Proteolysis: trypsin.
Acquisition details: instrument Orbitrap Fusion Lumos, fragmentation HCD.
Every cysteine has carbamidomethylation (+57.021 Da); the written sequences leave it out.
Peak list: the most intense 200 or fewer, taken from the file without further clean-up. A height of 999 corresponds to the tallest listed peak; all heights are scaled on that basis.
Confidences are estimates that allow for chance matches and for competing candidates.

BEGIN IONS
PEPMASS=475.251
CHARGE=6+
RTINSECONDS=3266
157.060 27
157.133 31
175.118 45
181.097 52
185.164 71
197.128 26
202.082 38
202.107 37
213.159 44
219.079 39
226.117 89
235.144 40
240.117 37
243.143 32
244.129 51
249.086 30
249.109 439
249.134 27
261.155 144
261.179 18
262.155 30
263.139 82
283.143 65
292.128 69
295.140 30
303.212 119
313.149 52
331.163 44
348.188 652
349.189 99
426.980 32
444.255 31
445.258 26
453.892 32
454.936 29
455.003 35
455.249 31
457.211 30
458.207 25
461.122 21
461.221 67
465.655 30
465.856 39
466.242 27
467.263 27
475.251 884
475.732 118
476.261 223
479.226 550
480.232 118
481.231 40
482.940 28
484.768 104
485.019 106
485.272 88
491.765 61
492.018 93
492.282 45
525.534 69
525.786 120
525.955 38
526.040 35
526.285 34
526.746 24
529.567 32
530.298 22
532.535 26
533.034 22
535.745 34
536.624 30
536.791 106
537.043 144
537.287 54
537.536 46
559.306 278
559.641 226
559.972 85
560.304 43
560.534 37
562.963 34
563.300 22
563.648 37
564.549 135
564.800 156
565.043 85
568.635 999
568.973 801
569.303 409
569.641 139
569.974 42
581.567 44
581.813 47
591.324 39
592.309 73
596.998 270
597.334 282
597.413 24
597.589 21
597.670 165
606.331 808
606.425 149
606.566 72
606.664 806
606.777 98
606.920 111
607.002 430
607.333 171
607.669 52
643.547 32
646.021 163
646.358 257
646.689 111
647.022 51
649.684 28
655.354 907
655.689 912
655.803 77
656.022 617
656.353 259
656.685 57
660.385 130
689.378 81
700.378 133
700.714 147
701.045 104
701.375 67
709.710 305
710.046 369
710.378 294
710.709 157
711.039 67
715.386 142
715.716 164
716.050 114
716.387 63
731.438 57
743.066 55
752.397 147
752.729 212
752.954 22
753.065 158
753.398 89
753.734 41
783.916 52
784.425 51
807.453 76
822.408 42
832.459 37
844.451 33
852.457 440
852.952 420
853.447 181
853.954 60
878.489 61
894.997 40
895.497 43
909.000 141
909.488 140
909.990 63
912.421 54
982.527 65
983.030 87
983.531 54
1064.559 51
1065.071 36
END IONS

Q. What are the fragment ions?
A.
m/z 261.16: y2
m/z 348.19: y3
m/z 479.23: y4
m/z 240.12: y4^2+
m/z 592.31: y5
m/z 1064.56: y17^2+
m/z 444.26: b4
m/z 591.32: b5
m/z 832.46: b7
m/z 783.92: b13^2+
m/z 852.46: b14^2+
m/z 568.64: b14^3+
m/z 909.00: b15^2+
m/z 606.33: b15^3+
m/z 982.53: b16^2+
m/z 655.35: b16^3+
m/z 709.71: b17^3+
m/z 752.40: b18^3+
m/z 243.14: y2-H2O
m/z 244.13: y2-NH3
m/z 331.16: y3-NH3
m/z 461.22: y4-H2O
m/z 475.25: precursor^6+
m/z 202.08: int. SN
m/z 219.08: int. MS
m/z 292.13: int. YQ
m/z 349.19: y3 iso1
m/z 480.23: y4 iso1
m/z 481.23: y4 iso2
m/z 568.97: b14^3+ iso1
m/z 569.30: b14^3+ iso2
m/z 569.64: b14^3+ iso3
m/z 606.66: b15^3+ iso1
m/z 607.00: b15^3+ iso2
m/z 607.33: b15^3+ iso3
m/z 655.69: b16^3+ iso1
m/z 656.02: b16^3+ iso2
m/z 656.35: b16^3+ iso3
m/z 710.05: b17^3+ iso1
m/z 710.38: b17^3+ iso2
m/z 710.71: b17^3+ iso3
m/z 752.73: b18^3+ iso1
m/z 753.07: b18^3+ iso2
m/z 753.40: b18^3+ iso3
m/z 784.43: b13^2+ iso1
m/z 852.95: b14^2+ iso1
m/z 853.45: b14^2+ iso2
m/z 853.95: b14^2+ iso3
m/z 983.03: b16^2+ iso1
m/z 983.53: b16^2+ iso2

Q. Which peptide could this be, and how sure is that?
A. SRVTFQLKAERSYHIFYQIMSNK (very strong, 99%)

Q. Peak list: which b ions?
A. b4, b5, b7, b13, b14, b15, b16, b17 and b18.